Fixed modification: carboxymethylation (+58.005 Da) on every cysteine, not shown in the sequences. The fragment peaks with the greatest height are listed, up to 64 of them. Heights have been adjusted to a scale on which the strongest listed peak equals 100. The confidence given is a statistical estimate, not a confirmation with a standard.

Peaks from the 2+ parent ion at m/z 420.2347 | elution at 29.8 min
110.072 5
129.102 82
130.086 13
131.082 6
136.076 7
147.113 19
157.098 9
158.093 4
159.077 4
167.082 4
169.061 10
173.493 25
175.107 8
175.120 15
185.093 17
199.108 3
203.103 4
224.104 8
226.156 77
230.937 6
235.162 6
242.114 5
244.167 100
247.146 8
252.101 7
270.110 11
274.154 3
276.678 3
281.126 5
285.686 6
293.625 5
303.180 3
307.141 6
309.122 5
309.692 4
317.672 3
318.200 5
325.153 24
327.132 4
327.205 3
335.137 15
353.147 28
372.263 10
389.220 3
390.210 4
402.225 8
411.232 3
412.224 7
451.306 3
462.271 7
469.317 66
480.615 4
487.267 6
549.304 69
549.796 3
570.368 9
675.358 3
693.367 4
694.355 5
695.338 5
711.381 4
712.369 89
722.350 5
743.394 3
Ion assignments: 147.113 (y1), 244.167 (y2), 711.381 (y7), 226.156 (b2), 693.367 (b7), 129.102 (y1-18), 130.086 (y1-17), 675.358 (b7-18), 411.232 (precursor-18^2)
Best hit: KPSDPAPK (50%)
Measured neutral mass: 838.455 Da

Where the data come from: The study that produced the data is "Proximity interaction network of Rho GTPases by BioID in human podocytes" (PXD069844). The origin of the sample is Homo sapiens. The sample: material: immortalized podocytes, streptavidin pulldown; treatment: BioID bait Rac1; genotype: wild type. Protease: trypsin. Analysis was carried out on Orbitrap Fusion.